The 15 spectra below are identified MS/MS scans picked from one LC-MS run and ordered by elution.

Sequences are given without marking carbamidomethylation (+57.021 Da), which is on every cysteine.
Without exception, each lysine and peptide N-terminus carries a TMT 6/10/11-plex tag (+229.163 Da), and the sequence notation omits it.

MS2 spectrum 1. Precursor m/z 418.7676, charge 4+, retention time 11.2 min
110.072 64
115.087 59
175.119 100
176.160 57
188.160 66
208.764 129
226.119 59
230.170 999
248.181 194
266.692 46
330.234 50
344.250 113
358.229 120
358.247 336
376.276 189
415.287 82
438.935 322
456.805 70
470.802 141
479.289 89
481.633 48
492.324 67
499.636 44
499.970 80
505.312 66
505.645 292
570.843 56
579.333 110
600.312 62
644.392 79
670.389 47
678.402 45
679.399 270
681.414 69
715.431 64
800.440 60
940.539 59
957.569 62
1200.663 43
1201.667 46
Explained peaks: y1 +K at 376.276, y2^2 +R at 266.692, y6 at 957.569, y6^2 at 479.289, b1 +Q at 358.229, b2^2 +K at 358.247, b4^2 +PQ at 470.802, b6^2 +AE at 570.843, y3-NH3 at 644.392, y4-NH3 at 715.431, y6-NH3 at 940.539, a1 at 330.234, whole tag at 230.170
Rank 1: QKPQAERK (prob. 99%)
Error: +0.8 ppm | Stretches of unproven order: P3-Q4, A5-E6

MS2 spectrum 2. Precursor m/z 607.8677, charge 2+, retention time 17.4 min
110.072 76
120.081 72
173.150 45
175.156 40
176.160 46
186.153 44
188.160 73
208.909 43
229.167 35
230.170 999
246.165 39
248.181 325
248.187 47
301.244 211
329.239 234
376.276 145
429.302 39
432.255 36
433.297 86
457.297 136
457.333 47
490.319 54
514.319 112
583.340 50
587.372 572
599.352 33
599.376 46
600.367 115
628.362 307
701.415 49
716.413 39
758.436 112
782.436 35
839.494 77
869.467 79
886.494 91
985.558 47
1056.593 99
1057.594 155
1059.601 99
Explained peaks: y1 +K at 376.276, y2 +G at 433.297, y3 +G at 490.319, y4 +P at 587.372, y5 +N at 701.415, y6 +G at 758.436, y7 +Q at 886.494, b1 +V at 329.239, b2 +Q at 457.297, b3 +G at 514.319, b4 +N at 628.362, b6 +PG at 782.436, y7-NH3 at 869.467, a1 at 301.244, a2 at 429.302, a4 at 600.367, parent-NH3^2 at 599.352, whole tag at 230.170
Rank 1: VQGNPGGK (prob. 99%)
Error: +2.0 ppm | Stretches of unproven order: none

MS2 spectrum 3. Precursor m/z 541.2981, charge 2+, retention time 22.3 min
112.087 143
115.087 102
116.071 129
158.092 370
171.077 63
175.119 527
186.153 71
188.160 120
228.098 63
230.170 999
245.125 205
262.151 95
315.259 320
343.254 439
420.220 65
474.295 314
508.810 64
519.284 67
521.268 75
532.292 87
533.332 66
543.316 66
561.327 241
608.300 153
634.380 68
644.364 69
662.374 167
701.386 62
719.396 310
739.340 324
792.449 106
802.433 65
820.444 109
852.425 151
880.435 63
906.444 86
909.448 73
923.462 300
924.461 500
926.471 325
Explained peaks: y1 +R at 175.119, y2 +S at 262.151, y4 +GT at 420.220, y5 +T at 521.268, y6 +S at 608.300, y7 +M at 739.340, b1 +L at 343.254, b2 +M at 474.295, b3 +S at 561.327, b4 +T at 662.374, b5 +G at 719.396, b6 +T at 820.444, y1-NH3 at 158.092, y2-NH3 at 245.125, b3-H2O at 543.316, b4-H2O at 644.364, b5-H2O at 701.386, b6-H2O at 802.433, a1 at 315.259, a3 at 533.332, a4 at 634.380, a6 at 792.449, parent-H2O^2 at 532.292, R-NH3 immonium at 112.087, whole tag at 230.170
Rank 1: LMSTGTSR (prob. 99%)
Error: +1.5 ppm | Stretches of unproven order: none

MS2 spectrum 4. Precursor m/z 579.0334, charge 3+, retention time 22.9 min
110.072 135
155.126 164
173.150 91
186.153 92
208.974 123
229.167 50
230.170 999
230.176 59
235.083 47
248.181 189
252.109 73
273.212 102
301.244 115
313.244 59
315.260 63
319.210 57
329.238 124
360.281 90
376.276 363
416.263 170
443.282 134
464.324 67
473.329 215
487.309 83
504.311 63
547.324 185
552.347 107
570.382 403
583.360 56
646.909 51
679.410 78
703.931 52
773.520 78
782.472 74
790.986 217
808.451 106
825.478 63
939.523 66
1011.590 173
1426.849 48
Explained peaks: y1 +K at 376.276, y2 +P at 473.329, y3 +P at 570.382, y4^2 +K at 464.324, y7^2 +HVE at 646.909, y8^2 +N at 703.931, b1 +V at 329.238, b2 +N at 443.282, b4 +HV at 679.410, b5 +E at 808.451, b6^2 +K at 583.360, a1 at 301.244, a3 at 552.347, H immonium at 110.072, whole tag at 230.170
Rank 1: VNHVEKPPK (prob. 99%)
Error: +1.3 ppm | Stretches of unproven order: H3-V4

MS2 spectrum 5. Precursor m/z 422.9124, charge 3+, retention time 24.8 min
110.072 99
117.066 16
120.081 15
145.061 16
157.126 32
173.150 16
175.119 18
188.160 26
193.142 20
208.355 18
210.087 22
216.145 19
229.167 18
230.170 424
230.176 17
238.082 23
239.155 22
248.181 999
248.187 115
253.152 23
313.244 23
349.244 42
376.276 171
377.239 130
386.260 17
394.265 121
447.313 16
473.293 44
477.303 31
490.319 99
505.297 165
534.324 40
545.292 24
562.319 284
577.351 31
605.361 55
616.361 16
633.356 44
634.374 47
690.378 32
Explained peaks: y1 +K at 376.276, y2 +N at 490.319, y3 +S at 577.351, y4 +G at 634.374, b1 +F at 377.239, b2 +Q at 505.297, b3 +G at 562.319, b4 +A at 633.356, b5 +G at 690.378, y2-NH3 at 473.293, y4-H2O at 616.361, b3-NH3 at 545.292, a1 at 349.244, a2 at 477.303, a3 at 534.324, a4 at 605.361, F immonium at 120.081, whole tag at 230.170
Rank 1: FQGAGSNK (prob. 99%)
Error: +1.6 ppm | Stretches of unproven order: none

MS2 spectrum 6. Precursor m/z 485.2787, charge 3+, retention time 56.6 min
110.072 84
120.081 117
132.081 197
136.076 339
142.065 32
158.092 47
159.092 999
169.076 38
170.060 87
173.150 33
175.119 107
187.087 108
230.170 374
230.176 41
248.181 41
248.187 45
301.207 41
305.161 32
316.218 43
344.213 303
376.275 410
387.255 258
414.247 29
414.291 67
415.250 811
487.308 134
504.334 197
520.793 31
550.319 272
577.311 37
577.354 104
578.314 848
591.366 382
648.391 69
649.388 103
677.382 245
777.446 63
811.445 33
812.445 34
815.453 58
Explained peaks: y1 +K at 376.275, y2 +Q at 504.334, y3 +S at 591.366, y4 +W at 777.446, b1 +N at 344.213, b2 +A at 415.250, b3 +Y at 578.314, b4 +V at 677.382, y2-NH3 at 487.308, a1 at 316.218, a2 at 387.255, a3 at 550.319, a4 at 649.388, Y immonium at 136.076, W immonium at 159.092, whole tag at 230.170
Rank 1: NAYVWSQK (prob. 99%)
Error: +0.8 ppm | Stretches of unproven order: none

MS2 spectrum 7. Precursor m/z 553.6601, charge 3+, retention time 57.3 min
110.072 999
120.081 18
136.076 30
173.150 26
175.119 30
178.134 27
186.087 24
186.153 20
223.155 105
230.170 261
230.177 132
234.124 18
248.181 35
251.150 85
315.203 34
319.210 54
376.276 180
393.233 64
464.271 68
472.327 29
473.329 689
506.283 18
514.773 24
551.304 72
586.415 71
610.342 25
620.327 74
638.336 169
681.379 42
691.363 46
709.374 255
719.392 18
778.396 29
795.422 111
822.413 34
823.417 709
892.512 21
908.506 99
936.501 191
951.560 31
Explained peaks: y1 +K at 376.276, y2 +P at 473.329, y3 +L at 586.415, b1 +Y at 393.233, b2 +A at 464.271, b3 +S at 551.304, b4 +S at 638.336, b5 +A at 709.374, b6 +N at 823.417, b7 +L at 936.501, b4-H2O at 620.327, b5-H2O at 691.363, a4 at 610.342, a5 at 681.379, a6 at 795.422, a7 at 908.506, AN internal at 186.087, LH-CO internal at 223.155, LH internal at 251.150, H immonium at 110.072, Y immonium at 136.076, whole tag at 230.170
Rank 1: YASSANLHLPK (prob. 99%)
Error: +1.6 ppm | Stretches of unproven order: none

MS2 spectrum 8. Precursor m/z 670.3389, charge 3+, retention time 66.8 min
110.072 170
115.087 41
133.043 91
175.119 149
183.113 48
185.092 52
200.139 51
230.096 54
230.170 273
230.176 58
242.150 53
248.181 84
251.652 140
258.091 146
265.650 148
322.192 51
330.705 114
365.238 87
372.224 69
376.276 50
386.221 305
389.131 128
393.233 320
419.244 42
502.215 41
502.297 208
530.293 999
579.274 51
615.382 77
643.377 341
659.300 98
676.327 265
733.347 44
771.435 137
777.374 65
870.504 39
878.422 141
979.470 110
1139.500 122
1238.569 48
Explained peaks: y1 +R at 175.119, y3 +ML at 419.244, y4 +C at 579.274, y5 +P at 676.327, y6 +T at 777.374, y7 +T at 878.422, y8 +T at 979.470, y9 +C at 1139.500, y10 +V at 1238.569, b1 +Y at 393.233, b2 +H at 530.293, b2^2 at 265.650, b3 +I at 643.377, b3^2 at 322.192, b4 +Q at 771.435, b4^2 at 386.221, b5 +V at 870.504, y5-NH3 at 659.300, a1 at 365.238, a2 at 502.297, a3 at 615.382, PC-CO internal at 230.096, IQ internal at 242.150, PC internal at 258.091, PCM internal at 389.131, PCML internal at 502.215, H immonium at 110.072, C(cam) immonium at 133.043, whole tag at 230.170
Rank 1: YHIQVCTTTPCMLR (prob. 99%)
Error: +2.6 ppm | Stretches of unproven order: M12-L13

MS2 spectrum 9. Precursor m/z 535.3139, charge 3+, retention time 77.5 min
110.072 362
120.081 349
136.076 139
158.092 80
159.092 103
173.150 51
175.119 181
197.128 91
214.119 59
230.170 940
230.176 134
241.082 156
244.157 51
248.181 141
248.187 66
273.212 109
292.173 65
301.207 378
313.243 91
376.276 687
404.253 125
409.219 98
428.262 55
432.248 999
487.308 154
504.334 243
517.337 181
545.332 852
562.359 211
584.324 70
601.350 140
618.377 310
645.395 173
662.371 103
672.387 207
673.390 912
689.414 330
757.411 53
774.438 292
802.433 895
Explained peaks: y1 +K at 376.276, y2 +Q at 504.334, y3 +N at 618.377, y4 +A at 689.414, b1 +A at 301.207, b2 +M at 432.248, b3 +L at 545.332, b4 +Q at 673.390, b5 +E at 802.433, y2-NH3 at 487.308, y2-NH3^2 at 244.157, y3-NH3 at 601.350, y4-NH3 at 672.387, a1 at 273.212, a2 at 404.253, a3 at 517.337, a4 at 645.395, a5 at 774.438, whole tag at 230.170
Rank 1: AMLQEIANQK (prob. 99%)
Error: +1.8 ppm | Stretches of unproven order: none

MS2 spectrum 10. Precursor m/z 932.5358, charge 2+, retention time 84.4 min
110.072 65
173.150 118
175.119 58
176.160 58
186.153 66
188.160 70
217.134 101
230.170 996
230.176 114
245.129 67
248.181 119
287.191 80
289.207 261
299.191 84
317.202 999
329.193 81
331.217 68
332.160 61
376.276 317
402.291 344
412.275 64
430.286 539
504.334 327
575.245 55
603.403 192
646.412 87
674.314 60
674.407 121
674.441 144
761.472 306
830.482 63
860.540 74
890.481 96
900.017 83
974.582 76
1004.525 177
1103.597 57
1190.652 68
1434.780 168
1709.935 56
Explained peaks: y1 +K at 376.276, y2 +Q at 504.334, y3 +V at 603.403, y4 +A at 674.441, y5 +S at 761.472, y6 +V at 860.540, y7 +N at 974.582, y9 +SE at 1190.652, y11 +PF at 1434.780, b1 +S at 317.202, b2 +L at 430.286, b4 +PF at 674.407, b6 +SE at 890.481, b7 +N at 1004.525, b8 +V at 1103.597, b2-H2O at 412.275, a1 at 289.207, a2 at 402.291, a4 at 646.412, PF-CO internal at 217.134, PF internal at 245.129, PFS internal at 332.160, PFSEN internal at 575.245, PFSENV internal at 674.314, whole tag at 230.170
Rank 1: SLPFSENVSAVQK (prob. 99%)
Error: +3.4 ppm | Stretches of unproven order: P3-F4, S5-E6

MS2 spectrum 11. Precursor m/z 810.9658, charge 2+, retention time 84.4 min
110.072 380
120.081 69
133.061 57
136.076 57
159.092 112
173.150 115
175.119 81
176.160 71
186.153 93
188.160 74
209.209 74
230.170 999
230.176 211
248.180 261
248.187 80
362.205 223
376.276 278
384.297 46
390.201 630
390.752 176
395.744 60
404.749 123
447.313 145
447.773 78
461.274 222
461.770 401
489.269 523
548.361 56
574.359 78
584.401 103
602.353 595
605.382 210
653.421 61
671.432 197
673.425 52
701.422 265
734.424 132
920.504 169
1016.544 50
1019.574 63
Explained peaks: y1 +K at 376.276, y2 +A at 447.313, y3 +T at 548.361, y4 +G at 605.382, y5 +E at 734.424, y6 +W at 920.504, y7 +V at 1019.574, b1 +C at 390.201, b2 +V at 489.269, b3 +L at 602.353, b4 +V at 701.422, b6 +WE at 1016.544, a1 at 362.205, a2 at 461.274, a3 at 574.359, a4 at 673.425, W immonium at 159.092, whole tag at 230.170
Rank 1: CVLVWEGTAK (prob. 99%)
Error: +3.7 ppm | Stretches of unproven order: none

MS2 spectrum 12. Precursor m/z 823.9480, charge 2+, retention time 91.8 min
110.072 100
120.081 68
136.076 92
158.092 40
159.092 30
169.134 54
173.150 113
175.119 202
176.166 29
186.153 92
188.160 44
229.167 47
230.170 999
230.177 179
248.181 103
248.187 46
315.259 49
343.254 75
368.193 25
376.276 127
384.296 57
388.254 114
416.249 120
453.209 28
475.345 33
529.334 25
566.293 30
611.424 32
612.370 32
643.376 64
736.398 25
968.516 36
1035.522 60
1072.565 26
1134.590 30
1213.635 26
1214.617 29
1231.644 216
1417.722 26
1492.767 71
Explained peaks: y1 +R at 175.119, y3 +YD at 453.209, y4 +L at 566.293, y6 +GL at 736.398, y9 +GNQ at 1035.522, y10 +V at 1134.590, y11 +P at 1231.644, b1 +W at 416.249, b3 +PV at 612.370, b7 at 968.516, y1-NH3 at 158.092, y11-H2O at 1213.635, y11-NH3 at 1214.617, a1 at 388.254, PVGN internal at 368.193, Y immonium at 136.076, W immonium at 159.092, whole tag at 230.170
Rank 1: WPVGNQGLLYDR (prob. 99%)
Error: +2.1 ppm | Stretches of unproven order: G4-Q6, Y10-D11

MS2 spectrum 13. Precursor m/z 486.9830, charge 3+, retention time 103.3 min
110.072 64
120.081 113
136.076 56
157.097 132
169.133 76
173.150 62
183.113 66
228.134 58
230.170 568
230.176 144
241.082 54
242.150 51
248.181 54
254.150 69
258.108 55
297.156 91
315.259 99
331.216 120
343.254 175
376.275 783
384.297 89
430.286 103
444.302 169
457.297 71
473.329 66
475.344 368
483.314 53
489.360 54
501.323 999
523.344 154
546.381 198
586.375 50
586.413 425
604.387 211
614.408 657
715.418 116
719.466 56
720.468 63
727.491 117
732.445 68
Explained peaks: y1 +K at 376.275, y2 +V at 475.344, y3 +E at 604.387, y4 +Q at 732.445, b1 +L at 343.254, b2 +T at 444.302, b3 +G at 501.323, b4 +I at 614.408, b5 +L at 727.491, y3-H2O at 586.375, y4-NH3 at 715.418, b3-H2O at 483.314, a1 at 315.259, a3 at 473.329, a4 at 586.413, LQ internal at 242.150, QE internal at 258.108, whole tag at 230.170
Rank 1: LTGILQEVK (prob. 99%)
Error: +3.3 ppm | Stretches of unproven order: none

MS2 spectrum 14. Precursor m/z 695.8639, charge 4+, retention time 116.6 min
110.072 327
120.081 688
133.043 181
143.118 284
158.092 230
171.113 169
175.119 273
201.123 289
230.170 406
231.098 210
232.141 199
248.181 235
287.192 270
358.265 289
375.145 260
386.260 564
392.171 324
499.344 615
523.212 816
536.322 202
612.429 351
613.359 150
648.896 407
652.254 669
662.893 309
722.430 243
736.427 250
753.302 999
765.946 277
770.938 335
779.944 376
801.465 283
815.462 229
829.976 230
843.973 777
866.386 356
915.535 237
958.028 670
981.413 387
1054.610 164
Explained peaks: y1 +R at 175.119, y2 +G at 232.141, y3 +C at 392.171, y4 +M at 523.212, y5 +E at 652.254, y6 +T at 753.302, y7 +L at 866.386, y8 +D at 981.413, b1 +G at 287.192, b2 +V at 386.260, b3 +I at 499.344, b4 +L at 612.429, b7 +TSD at 915.535, b8^2 +R at 536.322, b10^2 +PG at 613.359, b11^2 +V at 662.893, b12^2 +F at 736.427, b13^2 +S at 779.944, b14^2 +A at 815.462, b15^2 +G at 843.973, b17^2 +LD at 958.028, y1-NH3 at 158.092, y3-NH3 at 375.145, b8-NH3 at 1054.610, b13-H2O^2 at 770.938, a2 at 358.265, GL-CO internal at 143.118, GL internal at 171.113, TE internal at 231.098, F immonium at 120.081, C(cam) immonium at 133.043, whole tag at 230.170
Rank 1: GVILTSDRPGVFSAGLDLTEMCGR (prob. 99%)
Error: +2.3 ppm | Stretches of unproven order: T5-D7, P9-G10

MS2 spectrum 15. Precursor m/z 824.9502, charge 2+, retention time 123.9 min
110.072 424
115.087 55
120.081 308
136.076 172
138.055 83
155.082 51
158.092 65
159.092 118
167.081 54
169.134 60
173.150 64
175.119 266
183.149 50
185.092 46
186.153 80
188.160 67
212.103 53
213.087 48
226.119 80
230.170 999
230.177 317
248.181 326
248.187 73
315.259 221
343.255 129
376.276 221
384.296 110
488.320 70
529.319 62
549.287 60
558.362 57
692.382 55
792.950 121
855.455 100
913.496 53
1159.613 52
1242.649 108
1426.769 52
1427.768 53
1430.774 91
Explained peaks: y1 +R at 175.119, y4 +TLV at 488.320, y9 at 1159.613, b1 +I at 343.255, y1-NH3 at 158.092, y10-CH4SO at 1242.649, b5-CH4SO at 855.455, a1 at 315.259, parent-CH4SO^2 at 792.950, W immonium at 159.092, whole tag at 230.170
Rank 1: IM(+15.99)WNELETLVR (prob. 90%)
Error: +0.1 ppm | Stretches of unproven order: W3-E7, T8-V10

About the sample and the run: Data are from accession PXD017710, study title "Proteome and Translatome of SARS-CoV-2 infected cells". This one is from Homo sapiens. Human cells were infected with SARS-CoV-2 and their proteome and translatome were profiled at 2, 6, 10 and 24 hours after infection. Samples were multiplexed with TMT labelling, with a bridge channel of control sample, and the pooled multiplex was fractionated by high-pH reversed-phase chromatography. Peptides were produced with trypsin as the protease. MS/MS on Q Exactive HF, fragmentation by HCD.